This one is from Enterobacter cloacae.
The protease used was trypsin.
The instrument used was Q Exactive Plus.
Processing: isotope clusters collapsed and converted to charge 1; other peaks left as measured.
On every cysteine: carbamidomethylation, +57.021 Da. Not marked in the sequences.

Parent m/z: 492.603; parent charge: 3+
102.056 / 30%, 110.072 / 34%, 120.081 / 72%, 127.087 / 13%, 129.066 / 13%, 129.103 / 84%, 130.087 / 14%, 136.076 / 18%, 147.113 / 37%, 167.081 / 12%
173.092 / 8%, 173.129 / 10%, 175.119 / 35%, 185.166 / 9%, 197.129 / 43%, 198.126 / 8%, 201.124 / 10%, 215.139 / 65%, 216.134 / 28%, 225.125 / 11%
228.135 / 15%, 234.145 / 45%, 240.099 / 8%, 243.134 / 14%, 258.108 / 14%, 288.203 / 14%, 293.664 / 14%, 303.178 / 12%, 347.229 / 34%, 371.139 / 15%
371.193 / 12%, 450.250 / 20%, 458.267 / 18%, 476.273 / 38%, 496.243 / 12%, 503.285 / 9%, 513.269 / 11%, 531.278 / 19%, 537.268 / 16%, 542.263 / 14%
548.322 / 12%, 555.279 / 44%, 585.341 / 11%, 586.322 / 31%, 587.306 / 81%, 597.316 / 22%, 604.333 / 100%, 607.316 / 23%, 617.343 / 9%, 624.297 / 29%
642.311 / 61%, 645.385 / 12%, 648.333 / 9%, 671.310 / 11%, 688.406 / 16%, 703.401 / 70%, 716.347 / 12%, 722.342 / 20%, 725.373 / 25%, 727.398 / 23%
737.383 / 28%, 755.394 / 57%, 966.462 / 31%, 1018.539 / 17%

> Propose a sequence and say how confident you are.
  EISKDSLVQELSK 0.99

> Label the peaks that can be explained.
mz,ion
147.113,y1
234.145,y2
347.229,y3
476.273,y4
604.333,y5
703.401,y6
1018.539,y9
617.343,y11++
243.134,b2
458.267,b4
129.103,y1-H2O
130.087,y1-NH3
216.134,y2-H2O
586.322,y5-H2O
587.306,y5-NH3
293.664,y5-H2O++
225.125,b2-H2O
555.279,b5-H2O
642.311,b6-H2O
755.394,b7-H2O
102.056,a1
215.139,a2
173.129,internal IS-CO
201.124,internal IS
228.135,internal VQ
240.099,internal QE-H2O
258.108,internal QE
371.193,internal QEL

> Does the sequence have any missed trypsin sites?
missed=1; after K4.